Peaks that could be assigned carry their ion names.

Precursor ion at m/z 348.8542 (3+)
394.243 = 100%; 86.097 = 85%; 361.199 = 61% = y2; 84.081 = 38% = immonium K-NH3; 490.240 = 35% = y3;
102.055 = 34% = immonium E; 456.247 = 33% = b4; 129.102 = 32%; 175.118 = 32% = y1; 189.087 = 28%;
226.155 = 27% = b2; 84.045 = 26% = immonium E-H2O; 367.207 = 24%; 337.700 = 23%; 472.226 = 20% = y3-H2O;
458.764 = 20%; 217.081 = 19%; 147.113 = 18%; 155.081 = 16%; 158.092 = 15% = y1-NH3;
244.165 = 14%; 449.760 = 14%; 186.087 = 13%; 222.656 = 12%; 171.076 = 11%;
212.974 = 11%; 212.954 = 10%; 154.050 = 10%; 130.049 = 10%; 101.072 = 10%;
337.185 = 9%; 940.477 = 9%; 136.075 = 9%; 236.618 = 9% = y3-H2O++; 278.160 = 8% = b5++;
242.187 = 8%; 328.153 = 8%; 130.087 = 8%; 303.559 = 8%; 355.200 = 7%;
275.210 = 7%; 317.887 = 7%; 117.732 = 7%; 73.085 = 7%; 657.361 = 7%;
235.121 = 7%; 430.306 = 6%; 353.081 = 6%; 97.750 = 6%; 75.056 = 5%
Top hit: KPTEVEWR
Match confidence: 99%
Not ruled out: none in contention
Mods: none
Molecular formula: C47H73N13O14
Monoisotopic mass: 1043.5400 Da
Precursor mass error: +0.7 ppm
Protein's organism: Bos taurus

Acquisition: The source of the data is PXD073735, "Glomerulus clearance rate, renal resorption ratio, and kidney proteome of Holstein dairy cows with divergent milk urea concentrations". The biological material was derived from Bos taurus. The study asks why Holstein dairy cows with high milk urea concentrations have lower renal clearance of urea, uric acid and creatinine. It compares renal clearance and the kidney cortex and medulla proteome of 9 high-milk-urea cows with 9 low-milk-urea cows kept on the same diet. The sample: strain: German Holstein; material: kidney cortex and medulla; medium: total mixed ration, 15% crude protein. Protease for the digest: trypsin. Mass spectrometer used: Q Exactive HF.